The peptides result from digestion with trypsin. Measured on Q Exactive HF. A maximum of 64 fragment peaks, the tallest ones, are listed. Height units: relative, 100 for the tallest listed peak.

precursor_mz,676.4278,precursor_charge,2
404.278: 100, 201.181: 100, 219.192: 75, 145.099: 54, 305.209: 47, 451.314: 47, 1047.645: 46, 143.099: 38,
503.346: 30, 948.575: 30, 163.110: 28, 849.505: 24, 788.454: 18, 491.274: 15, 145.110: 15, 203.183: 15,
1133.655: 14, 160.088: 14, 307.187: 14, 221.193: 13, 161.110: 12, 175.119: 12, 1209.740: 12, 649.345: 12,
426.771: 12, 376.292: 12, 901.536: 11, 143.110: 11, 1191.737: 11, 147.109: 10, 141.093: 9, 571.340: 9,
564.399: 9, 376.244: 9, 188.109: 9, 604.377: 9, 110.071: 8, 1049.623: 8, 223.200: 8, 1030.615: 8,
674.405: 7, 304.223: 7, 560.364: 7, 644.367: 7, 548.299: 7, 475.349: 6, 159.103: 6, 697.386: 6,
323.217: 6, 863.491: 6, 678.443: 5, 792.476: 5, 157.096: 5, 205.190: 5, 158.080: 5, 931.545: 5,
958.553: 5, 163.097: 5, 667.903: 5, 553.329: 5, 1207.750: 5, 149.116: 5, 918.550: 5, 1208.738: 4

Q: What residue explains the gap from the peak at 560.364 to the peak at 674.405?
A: Gap of 114.041 observed, consistent with residue mass 114.043 for asparagine (N).

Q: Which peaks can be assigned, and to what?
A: 451.314 y_1 +K[+304.2054] | 564.399 y_2 +L | 678.443 y_3 +N | 792.476 y_4 +N | 849.505 y_5 +G | 948.575 y_6 +V | 404.278 b_1 +[+304.2054]-V | 503.346 b_2 +V | 560.364 b_3 +G | 674.405 b_4 +N | 788.454 b_5 +N | 901.536 b_6 +L | 931.545 y_6-NH3 | 475.349 a_2 | 667.903 p-NH3^2 | 305.209 tag ion

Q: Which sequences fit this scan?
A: [+304.2054]-VVGNNLK[+304.2054]
Confidence: 99%

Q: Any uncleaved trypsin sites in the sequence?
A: No, none.

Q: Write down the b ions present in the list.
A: b1, b2, b3, b4, b5 and b6.

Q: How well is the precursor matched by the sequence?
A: The theoretical m/z is 676.4295, which gives an error of -2.5 ppm.

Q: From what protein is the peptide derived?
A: Troponin H (C7M84_017087, A0A3R7PA33), residues 278 to 284; the same sequence is also encoded elsewhere (other genes: 1).